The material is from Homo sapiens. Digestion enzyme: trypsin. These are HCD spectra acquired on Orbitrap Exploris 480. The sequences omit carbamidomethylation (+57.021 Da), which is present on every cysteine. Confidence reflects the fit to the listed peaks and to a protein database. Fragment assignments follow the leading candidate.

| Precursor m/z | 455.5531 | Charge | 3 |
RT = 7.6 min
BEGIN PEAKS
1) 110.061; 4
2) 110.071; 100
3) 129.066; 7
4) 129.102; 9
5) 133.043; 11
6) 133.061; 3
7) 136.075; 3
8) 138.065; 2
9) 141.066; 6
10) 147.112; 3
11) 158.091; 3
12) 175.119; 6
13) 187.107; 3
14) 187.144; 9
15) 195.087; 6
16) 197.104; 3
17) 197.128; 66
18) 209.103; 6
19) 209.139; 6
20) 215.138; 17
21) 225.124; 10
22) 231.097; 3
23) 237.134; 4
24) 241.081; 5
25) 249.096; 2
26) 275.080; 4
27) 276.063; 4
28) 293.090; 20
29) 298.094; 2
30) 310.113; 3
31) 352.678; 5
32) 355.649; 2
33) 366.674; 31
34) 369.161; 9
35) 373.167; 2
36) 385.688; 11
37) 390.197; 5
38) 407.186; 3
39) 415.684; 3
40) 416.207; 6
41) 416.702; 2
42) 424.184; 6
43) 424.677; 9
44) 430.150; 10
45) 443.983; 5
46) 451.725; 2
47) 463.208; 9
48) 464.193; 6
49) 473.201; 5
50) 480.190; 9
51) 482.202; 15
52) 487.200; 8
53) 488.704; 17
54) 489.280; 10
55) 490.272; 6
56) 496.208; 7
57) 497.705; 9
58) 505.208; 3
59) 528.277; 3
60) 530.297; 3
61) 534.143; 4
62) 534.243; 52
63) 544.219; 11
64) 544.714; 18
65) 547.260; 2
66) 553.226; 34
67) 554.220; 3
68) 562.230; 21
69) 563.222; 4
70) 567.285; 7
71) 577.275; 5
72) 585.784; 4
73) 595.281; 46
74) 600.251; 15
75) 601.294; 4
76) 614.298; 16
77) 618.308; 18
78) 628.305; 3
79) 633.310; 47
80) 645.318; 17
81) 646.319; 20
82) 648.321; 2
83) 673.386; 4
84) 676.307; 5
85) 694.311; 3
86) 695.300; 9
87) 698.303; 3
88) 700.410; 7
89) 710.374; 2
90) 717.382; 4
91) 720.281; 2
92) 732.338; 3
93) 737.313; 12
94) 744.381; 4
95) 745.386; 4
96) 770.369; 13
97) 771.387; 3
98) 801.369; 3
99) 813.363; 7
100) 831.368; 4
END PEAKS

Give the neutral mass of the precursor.
1363.637 Da, the result of (m/z minus 1.00728) times 3.

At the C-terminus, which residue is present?
It is arginine (R).

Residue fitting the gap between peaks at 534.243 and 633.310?
Peak-to-peak difference 99.067; matches valine (V), residue mass 99.068.

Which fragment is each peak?
175.12 -> y1 +R; 463.21 -> y3 +CQ; 534.24 -> y4 +A; 633.31 -> y5 +V; 770.37 -> y6 +H; 385.69 -> y6 2+; 528.28 -> y9 2+ +TAL; 585.78 -> y10 2+ +D; 614.30 -> y11 2+ +G; 195.09 -> b2 +HG; 310.11 -> b3 +D; 482.20 -> b5 +TA; 595.28 -> b6 +L; 732.34 -> b7 +H; 366.67 -> b7 2+; 416.21 -> b8 2+ +V; 451.73 -> b9 2+ +A; 158.09 -> y1-NH3; 577.28 -> b6-H2O; 567.29 -> a6; 110.07 -> immonium H; 133.04 -> immonium C(cam)

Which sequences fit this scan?
1) HGDTALHVACQR [0.99]

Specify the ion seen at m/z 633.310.
Ion: y5. m/z: 633.310. Corresponds to the last 5 residues (VACQR), charge 1+.